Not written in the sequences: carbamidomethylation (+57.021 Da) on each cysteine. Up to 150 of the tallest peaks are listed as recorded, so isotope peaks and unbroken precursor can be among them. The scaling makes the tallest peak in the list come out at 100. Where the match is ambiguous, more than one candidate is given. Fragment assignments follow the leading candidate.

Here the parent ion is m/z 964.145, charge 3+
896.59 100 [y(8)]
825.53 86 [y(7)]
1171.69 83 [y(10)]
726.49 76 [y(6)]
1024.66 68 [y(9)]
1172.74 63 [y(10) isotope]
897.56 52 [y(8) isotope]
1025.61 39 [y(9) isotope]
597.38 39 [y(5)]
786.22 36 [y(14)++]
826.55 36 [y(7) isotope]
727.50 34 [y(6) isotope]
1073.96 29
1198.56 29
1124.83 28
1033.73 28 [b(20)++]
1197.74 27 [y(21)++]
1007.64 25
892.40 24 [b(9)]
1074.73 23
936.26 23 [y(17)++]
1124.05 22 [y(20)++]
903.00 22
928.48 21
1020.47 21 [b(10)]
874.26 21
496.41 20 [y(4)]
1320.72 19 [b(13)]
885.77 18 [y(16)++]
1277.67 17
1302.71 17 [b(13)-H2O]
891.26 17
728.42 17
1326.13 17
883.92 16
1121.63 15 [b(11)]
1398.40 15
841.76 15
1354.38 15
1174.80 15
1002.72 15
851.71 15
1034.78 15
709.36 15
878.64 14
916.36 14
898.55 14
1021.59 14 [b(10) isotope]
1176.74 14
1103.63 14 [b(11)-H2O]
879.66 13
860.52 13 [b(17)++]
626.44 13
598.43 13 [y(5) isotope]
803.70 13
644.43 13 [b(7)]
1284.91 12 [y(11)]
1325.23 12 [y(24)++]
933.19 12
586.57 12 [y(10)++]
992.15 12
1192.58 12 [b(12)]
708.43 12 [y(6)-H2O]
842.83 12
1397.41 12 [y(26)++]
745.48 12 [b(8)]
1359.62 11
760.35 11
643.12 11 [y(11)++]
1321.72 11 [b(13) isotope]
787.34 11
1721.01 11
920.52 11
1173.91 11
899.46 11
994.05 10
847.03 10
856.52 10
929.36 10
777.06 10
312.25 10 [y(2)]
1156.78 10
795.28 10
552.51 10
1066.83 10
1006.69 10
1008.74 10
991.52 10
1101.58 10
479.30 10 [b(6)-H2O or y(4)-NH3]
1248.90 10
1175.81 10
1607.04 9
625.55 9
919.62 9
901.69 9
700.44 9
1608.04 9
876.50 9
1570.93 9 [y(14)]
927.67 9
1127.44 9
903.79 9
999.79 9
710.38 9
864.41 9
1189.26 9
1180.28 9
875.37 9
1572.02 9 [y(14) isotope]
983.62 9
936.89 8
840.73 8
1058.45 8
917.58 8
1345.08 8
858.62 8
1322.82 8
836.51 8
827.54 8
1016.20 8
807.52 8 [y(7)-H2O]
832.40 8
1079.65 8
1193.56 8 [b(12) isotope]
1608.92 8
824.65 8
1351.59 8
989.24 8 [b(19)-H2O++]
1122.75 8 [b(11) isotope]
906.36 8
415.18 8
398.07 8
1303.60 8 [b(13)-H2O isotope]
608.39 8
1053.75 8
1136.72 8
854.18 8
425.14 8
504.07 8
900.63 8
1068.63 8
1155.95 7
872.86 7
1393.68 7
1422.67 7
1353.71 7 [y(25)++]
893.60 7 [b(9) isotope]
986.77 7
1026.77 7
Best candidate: PSGPGTFTFQTAQGNDIFQAVETAIHR
Chance of being right: 0.99
Competing matches: none close
PTMs: none; Formula: C128H192N36O41; Matched intensity: 51%

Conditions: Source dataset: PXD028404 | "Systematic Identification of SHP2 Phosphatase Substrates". The biological material was derived from Homo sapiens. Conditions of this sample: strain: HEK293 SHP2 knockout; material: cells; genotype: SHP2 C459S/D425A substrate-trapping mutant; treatment: EGF. Enzymatic digestion was performed using trypsin. Spectra were recorded on LTQ Orbitrap Velos using CID fragmentation. Low-resolution MS/MS; allow 0.5 m/z on fragment masses.